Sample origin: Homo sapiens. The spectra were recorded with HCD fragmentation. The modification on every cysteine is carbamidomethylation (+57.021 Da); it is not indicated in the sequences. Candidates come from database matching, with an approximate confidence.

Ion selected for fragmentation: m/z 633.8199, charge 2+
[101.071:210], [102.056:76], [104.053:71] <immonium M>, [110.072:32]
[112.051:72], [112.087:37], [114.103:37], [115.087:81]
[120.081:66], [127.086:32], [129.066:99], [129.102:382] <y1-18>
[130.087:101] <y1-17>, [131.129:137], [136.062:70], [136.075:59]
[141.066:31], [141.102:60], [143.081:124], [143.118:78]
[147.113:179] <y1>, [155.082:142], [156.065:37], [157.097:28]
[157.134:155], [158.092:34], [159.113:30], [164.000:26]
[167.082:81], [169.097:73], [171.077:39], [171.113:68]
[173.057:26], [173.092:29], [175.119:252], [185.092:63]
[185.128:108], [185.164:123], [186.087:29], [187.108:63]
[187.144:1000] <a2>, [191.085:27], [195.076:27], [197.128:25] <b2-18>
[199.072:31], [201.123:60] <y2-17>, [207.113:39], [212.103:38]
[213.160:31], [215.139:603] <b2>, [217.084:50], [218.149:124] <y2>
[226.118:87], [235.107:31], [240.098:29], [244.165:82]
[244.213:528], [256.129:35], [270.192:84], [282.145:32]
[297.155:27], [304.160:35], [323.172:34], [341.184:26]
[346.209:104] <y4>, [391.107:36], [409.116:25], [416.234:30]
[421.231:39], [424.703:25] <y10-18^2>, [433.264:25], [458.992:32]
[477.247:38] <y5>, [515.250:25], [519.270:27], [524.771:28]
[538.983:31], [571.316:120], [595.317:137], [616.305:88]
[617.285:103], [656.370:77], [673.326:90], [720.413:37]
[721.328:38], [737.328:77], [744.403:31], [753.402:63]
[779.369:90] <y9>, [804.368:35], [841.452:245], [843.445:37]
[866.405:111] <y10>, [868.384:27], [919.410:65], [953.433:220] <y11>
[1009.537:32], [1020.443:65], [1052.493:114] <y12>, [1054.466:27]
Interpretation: TLVSSGSGTMGAAK
Confidence in the match: almost certain, 99%
Organism: Homo sapiens
Observed mass: 1265.625 Da